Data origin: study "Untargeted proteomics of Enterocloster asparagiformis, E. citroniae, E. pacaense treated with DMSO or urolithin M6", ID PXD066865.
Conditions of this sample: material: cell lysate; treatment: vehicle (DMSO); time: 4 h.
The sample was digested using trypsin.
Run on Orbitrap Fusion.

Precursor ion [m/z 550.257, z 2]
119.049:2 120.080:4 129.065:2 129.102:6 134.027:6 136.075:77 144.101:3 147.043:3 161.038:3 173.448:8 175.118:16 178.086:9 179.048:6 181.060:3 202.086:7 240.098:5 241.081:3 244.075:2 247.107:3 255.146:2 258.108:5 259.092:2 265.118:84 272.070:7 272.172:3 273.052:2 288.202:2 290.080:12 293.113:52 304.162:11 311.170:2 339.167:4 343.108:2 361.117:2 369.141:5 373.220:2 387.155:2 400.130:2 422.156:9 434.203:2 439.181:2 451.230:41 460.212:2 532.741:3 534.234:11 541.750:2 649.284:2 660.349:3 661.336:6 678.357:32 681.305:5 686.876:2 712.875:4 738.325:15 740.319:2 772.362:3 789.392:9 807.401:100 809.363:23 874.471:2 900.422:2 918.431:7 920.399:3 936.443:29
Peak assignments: 175.118 y1 +R, 304.162 y2 +E, 451.230 y3 +F, 678.357 y5 +QV, 807.401 y6 +E, 936.443 y7 +E, 293.113 b2 +YE, 422.156 b3 +E, 649.284 b5 +QV, 434.203 y3-NH3, 660.349 y5-H2O, 661.336 y5-NH3, 789.392 y6-H2O, 918.431 y7-H2O, 460.212 y7-NH3++, 265.118 a2, 240.098 int EQ-H2O, 241.081 int EE-H2O, 258.108 int EQ, 259.092 int EE, 120.080 imm F, 136.075 imm Y
Peptide call: YEEQVFER
Assignment confidence: 99%
Modified residues: none
Monoisotopic mass: 1098.4982 Da
Matched intensity: 72%
Backbone bonds with an ion: 6 of 7
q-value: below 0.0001
Source protein: FAD-dependent oxidoreductase (WMQ36_23550, A0ABV1DC47)
Taxon: Enterocloster hominis
Stretches of unproven order: Q4-V5